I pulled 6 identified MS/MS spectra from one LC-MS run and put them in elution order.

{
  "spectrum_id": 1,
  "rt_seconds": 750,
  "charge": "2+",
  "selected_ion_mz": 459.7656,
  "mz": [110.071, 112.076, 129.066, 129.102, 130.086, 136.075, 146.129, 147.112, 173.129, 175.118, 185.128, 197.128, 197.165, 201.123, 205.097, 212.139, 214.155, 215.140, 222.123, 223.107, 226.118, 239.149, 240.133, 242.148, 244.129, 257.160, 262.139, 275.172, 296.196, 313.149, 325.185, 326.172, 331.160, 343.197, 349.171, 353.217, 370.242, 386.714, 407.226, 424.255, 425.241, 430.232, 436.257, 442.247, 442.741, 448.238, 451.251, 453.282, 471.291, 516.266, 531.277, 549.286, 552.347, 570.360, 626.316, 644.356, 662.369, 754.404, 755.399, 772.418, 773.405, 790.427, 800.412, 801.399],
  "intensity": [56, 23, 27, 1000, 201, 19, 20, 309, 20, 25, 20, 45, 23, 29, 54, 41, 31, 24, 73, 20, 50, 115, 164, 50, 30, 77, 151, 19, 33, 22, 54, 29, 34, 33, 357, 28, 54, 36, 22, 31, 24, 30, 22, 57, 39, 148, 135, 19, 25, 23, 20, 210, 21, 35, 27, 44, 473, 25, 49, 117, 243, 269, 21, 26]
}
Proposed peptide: KQLTVSDK - high, 99%
Precursor mass error: -1.7 ppm; Cleavages seen: 7 of 7; Residues the ladder does not order: none
Identified fragments:
y1-H2O 129.102
y1-NH3 130.086
y1 147.112
internal TV-CO 173.129
internal LT-H2O 197.128
internal TV 201.123
internal QL-CO 214.155
internal LT 215.140
b2-H2O 239.149
b2-NH3 240.133
internal QL 242.148
y2-H2O 244.129
b2 257.160
y2 262.139
internal QLT-H2O 325.185
y3-H2O 331.160
internal QLT 343.197
y3 349.171
b3-NH3 353.217
b3 370.242
b7(2+) 386.714
y4-H2O 430.232
y4 448.238
p-NH3(2+) 451.251
b4-H2O 453.282
b4 471.291
y5-H2O 531.277
y5 549.286
b5-H2O 552.347
b5 570.360
y6-H2O 644.356
y6 662.369
b7-H2O 754.404
b7 772.418
y7-NH3 773.405
y7 790.427

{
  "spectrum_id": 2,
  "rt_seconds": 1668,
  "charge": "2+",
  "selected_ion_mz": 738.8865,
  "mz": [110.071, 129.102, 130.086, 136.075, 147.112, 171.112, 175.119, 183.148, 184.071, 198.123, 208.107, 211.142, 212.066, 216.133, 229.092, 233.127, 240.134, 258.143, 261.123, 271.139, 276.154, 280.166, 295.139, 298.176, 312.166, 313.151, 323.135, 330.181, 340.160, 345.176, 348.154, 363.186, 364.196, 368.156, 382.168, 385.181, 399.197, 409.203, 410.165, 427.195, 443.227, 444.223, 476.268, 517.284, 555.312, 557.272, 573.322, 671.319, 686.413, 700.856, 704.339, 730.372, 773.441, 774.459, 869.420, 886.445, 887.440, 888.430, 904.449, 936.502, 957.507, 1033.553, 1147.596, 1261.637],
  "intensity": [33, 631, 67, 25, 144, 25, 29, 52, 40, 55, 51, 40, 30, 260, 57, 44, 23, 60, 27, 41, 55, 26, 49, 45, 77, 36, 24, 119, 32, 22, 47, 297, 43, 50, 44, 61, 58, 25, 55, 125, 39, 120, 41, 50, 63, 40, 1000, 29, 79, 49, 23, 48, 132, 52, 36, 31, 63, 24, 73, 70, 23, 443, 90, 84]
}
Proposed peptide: SKNNPYSIPISEK - high, 99%
Precursor mass error: -2.4 ppm; Cleavages seen: 11 of 12; Residues the ladder does not order: S1-K2
Identified fragments:
y1-H2O 129.102
y1-NH3 130.086
Y immonium 136.075
y1 147.112
internal IP-CO 183.148
b2-H2O 198.123
internal IP 211.142
b2 216.133
internal NN 229.092
internal PY-CO 233.127
y2-H2O 258.143
internal PY 261.123
y2 276.154
internal SIP-H2O 280.166
internal SIP 298.176
b3-H2O 312.166
b3-NH3 313.151
y3-H2O 345.176
internal PYS 348.154
y3 363.186
b4-NH3 427.195
b4 444.223
y4 476.268
y9(2+) 517.284
y5-H2O 555.312
y5 573.322
y6 686.413
b6 704.339
p-NH3(2+) 730.372
y7 773.441
b8-H2O 886.445
b8 904.449
y8 936.502
y9 1033.553
y10 1147.596
y11 1261.637

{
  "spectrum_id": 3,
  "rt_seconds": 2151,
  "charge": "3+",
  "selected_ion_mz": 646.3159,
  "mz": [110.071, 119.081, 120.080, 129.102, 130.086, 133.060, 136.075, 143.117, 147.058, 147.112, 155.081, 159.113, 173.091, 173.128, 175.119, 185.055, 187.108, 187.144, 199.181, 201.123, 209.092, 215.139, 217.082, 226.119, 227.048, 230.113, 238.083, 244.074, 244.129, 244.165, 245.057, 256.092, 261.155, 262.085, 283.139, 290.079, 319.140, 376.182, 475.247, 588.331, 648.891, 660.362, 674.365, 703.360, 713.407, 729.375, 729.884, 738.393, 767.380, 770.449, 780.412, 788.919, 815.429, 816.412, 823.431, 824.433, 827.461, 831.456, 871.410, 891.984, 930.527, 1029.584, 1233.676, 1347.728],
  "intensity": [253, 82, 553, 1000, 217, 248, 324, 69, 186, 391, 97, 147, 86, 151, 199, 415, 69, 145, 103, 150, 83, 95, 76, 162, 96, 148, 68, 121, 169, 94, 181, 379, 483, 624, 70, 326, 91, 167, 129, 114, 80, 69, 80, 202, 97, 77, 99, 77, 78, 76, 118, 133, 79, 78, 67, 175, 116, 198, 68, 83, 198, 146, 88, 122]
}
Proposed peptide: DC[+71.0371]ATQNGFVVKDIVDNK - fairly high, 90%
Identified fragments:
F immonium 120.080
y1-H2O 129.102
y1-NH3 130.086
y1 147.112
internal AT-H2O 155.081
internal AT 173.091
internal TQ 230.113
y2-NH3 244.129
y2 261.155
a2 262.085
b2 290.079
internal NGF 319.140
y3 376.182
y4 475.247
y5 588.331
y12(2+) 674.365
y6 703.360
y13-NH3(2+) 729.884
y13(2+) 738.393
y14-NH3(2+) 780.412
y14(2+) 788.919
y15-H2O(2+) 815.429
y15(2+) 824.433
y7 831.456
y8 930.527
y9 1029.584
y11 1233.676
y12 1347.728

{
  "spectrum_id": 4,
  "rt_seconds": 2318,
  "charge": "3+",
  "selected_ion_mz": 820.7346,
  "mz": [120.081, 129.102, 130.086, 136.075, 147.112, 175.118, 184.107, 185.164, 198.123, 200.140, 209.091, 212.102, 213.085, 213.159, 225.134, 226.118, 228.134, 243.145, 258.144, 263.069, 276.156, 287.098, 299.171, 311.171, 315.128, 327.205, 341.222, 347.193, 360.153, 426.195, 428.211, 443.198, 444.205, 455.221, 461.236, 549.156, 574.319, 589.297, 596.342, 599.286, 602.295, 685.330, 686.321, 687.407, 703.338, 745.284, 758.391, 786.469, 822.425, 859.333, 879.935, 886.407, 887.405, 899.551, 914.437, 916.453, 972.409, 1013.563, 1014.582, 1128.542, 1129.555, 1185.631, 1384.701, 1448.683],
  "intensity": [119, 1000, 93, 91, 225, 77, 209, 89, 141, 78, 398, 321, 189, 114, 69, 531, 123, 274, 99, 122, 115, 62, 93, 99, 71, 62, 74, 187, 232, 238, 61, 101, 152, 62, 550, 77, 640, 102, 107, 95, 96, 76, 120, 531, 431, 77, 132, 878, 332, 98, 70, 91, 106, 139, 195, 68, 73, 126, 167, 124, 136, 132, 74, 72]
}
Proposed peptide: NKPDFTPNVDM(ox)GDNIVIINAEK - high, 98%
Precursor mass error: -7.4 ppm; Cleavages seen: 15 of 21; Residues the ladder does not order: N1-K2, P3-D4, P7-N8, V9-D10, G12-N14
Identified fragments:
F immonium 120.081
y1-H2O 129.102
y1-NH3 130.086
y1 147.112
internal PN-CO 184.107
internal IV-CO 185.164
internal NI-CO 200.140
internal PN 212.102
internal PD 213.085
internal IV 213.159
b2-H2O 225.134
b2-NH3 226.118
internal NI 228.134
b2 243.145
y2-H2O 258.144
internal DM(ox) 263.069
y2 276.156
internal GDN 287.098
internal INA 299.171
internal PNV 311.171
internal NAE 315.128
internal NIV 327.205
y3 347.193
internal PDF 360.153
internal PNVD 426.195
internal INAE 428.211
y4-NH3 444.205
b4 455.221
y4 461.236
y5 574.319
b5 602.295
b6-H2O 685.330
b6-NH3 686.321
y6 687.407
b6 703.338
y7 786.469
b16(2+) 887.405
y8 899.551
b8 914.437
b10 1128.542
b10+i 1129.555
y11 1185.631

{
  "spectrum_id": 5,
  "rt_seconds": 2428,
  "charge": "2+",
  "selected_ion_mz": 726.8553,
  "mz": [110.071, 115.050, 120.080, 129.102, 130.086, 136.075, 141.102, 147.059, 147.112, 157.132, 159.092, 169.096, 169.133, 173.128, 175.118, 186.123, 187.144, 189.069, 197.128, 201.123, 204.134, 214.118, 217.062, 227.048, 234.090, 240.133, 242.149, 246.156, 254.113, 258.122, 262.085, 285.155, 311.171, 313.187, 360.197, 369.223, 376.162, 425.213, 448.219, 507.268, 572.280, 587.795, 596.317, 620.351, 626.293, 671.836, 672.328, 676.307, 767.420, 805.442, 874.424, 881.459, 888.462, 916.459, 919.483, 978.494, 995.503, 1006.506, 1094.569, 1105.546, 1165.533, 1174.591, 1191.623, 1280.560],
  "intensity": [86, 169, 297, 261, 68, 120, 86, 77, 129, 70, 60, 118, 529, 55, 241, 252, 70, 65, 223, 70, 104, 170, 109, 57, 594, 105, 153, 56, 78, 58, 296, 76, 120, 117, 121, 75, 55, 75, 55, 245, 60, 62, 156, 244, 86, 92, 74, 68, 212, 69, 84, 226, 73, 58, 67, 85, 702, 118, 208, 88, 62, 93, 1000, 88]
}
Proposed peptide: SC[+71.0371]PVNNFIFNAR - fairly high, 90%
Identified fragments:
F immonium 120.080
internal PV-CO 169.133
y1 175.118
internal VN-CO 186.123
internal PV 197.128
internal VN 214.118
a2 234.090
y2 246.156
b2 262.085
internal PVN 311.171
y3 360.197
internal NNF 376.162
internal PVNN 425.213
y4 507.268
internal PVNNF 572.280
y10-NH3(2+) 587.795
y10(2+) 596.317
y5 620.351
y6 767.420
y7 881.459
y8 995.503
y9 1094.569
y10-NH3 1174.591
y10 1191.623

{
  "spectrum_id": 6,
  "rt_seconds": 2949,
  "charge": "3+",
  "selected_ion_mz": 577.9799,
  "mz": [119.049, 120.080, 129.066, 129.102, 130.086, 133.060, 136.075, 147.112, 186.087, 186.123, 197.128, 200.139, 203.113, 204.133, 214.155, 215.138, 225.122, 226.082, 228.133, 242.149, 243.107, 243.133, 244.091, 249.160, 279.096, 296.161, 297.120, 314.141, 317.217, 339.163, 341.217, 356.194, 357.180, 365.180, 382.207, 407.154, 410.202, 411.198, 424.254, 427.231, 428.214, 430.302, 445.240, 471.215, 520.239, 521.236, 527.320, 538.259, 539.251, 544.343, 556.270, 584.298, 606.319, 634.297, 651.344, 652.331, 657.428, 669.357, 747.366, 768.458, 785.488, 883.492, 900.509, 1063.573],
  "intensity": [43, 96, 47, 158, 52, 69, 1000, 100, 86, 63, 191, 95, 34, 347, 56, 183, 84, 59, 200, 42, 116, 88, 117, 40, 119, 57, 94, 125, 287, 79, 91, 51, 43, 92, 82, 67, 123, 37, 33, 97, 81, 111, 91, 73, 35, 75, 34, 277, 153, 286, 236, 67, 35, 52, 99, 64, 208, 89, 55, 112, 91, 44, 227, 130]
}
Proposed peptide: ELANQIYDQLNILGK - high, 99%
Precursor mass error: -1.4 ppm; Cleavages seen: 12 of 14; Residues the ladder does not order: E1-L2, A3-N4
Identified fragments:
y1-H2O 129.102
y1-NH3 130.086
Y immonium 136.075
y1 147.112
internal AN 186.087
y2-H2O 186.123
internal LN-CO 200.139
y2 204.133
internal QI-CO 214.155
a2 215.138
b2-H2O 225.122
internal LN 228.133
internal QI 242.149
internal NQ 243.107
b2 243.133
internal DQ 244.091
internal YD 279.096
b3-H2O 296.161
y3 317.217
internal LNI 341.217
internal NQI 356.194
internal YDQ 407.154
b4-H2O 410.202
internal LANQ 427.231
b4 428.214
y4 430.302
internal DQLN 471.215
internal QIYD 520.239
y5-NH3 527.320
b5-H2O 538.259
y5 544.343
b5 556.270
b6-H2O 651.344
b6-NH3 652.331
y6 657.428
b6 669.357
y7-NH3 768.458
y7 785.488
y8-NH3 883.492
y8 900.509
y9 1063.573

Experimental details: Proteins were cut into peptides with trypsin. Tandem mass spectra were obtained on Orbitrap Exploris 480 by means of HCD fragmentation.